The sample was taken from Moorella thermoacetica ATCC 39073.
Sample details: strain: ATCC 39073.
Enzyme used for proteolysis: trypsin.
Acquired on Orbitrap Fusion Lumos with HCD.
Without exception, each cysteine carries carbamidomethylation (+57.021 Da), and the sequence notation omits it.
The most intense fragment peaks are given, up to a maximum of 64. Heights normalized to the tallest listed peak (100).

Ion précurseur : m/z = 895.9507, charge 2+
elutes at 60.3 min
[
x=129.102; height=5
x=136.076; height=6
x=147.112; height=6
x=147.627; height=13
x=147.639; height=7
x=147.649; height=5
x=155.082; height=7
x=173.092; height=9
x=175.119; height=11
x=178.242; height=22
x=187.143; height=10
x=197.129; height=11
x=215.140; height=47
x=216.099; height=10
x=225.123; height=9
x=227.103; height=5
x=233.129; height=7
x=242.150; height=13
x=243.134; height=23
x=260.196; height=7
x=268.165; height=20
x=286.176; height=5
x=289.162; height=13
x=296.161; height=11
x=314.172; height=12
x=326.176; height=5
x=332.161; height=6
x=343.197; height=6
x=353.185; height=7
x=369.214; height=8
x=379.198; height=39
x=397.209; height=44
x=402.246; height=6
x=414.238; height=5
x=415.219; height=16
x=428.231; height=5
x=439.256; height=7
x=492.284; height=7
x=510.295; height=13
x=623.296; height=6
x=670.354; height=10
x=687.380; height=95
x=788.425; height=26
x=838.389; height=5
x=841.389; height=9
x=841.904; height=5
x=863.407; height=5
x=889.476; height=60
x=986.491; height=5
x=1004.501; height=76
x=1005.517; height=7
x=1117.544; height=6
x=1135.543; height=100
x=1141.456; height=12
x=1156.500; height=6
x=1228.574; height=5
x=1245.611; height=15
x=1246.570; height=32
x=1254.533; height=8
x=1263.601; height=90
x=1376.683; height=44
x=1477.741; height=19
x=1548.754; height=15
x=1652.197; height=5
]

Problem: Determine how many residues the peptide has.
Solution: Residue count: 16.

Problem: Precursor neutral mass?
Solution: The neutral mass is 1789.887 Da, from (m/z − 1.00728) × 2.

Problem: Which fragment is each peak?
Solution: [(175.119, "y1"), (289.162, "y2"), (402.246, "y3"), (687.380, "y6"), (788.425, "y7"), (889.476, "y8"), (1004.501, "y9"), (1135.543, "y10"), (1263.601, "y11"), (1376.683, "y12"), (1477.741, "y13"), (243.134, "b2"), (314.172, "b3"), (415.219, "b4"), (670.354, "y6-NH3"), (986.491, "y9-H2O"), (1246.570, "y11-NH3"), (623.296, "y11-H2O++"), (225.123, "b2-H2O"), (296.161, "b3-H2O"), (397.209, "b4-H2O"), (510.295, "b5-H2O"), (215.140, "a2"), (286.176, "a3"), (155.082, "int(AT-H2O)"), (173.092, "int(AT)"), (242.150, "int(LQ)"), (343.197, "int(TLQ)"), (414.238, "int(ATLQ)")]

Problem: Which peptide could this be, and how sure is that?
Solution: EIATLQMDTTPSTINR (99%)

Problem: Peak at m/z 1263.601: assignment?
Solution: The ion at m/z 1263.601 is y11, corresponding to the last 11 residues (QMDTTPSTINR), charge 1+.

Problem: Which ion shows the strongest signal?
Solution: m/z 1135.543, ion y10, the last 10 residues (MDTTPSTINR), charge 1+.

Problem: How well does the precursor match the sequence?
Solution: The deviation from the calculated m/z of 895.9513 is -0.7 ppm.